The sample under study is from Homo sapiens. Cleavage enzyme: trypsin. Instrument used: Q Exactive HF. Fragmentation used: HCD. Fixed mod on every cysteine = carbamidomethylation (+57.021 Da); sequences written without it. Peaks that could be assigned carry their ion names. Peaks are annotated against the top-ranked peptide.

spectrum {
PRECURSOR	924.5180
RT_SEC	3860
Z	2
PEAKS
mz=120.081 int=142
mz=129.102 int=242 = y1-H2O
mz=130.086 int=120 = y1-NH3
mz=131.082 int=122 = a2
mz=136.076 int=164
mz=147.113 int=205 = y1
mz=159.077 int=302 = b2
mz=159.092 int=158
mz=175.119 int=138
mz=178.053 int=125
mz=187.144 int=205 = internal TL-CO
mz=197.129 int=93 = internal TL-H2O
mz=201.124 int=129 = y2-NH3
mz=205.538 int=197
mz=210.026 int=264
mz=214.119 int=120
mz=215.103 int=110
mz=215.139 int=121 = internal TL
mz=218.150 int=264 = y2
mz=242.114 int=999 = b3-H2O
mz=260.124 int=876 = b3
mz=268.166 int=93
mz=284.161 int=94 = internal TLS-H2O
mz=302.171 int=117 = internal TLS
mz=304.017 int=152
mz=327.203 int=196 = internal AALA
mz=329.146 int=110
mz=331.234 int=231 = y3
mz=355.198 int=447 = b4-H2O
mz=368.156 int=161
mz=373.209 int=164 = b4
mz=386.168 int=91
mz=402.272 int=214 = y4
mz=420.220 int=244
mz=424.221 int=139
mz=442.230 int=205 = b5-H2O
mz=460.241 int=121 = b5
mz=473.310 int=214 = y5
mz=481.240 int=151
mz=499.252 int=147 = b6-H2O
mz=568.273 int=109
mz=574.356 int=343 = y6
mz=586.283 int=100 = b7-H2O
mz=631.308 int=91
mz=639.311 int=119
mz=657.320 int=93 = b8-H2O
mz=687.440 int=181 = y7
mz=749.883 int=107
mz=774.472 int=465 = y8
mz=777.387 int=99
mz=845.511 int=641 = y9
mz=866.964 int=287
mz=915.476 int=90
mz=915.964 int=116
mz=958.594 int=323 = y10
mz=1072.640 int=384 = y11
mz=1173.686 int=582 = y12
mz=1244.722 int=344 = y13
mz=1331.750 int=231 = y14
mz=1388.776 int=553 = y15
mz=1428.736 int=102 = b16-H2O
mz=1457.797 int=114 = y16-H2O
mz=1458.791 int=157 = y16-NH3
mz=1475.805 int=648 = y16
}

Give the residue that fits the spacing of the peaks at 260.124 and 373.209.
They sit 113.085 apart, and that matches leucine or isoleucine (L/I) (residue mass 113.084).

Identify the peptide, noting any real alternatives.
SATLSGSATNLASLTAALAK
Certainty: 0.90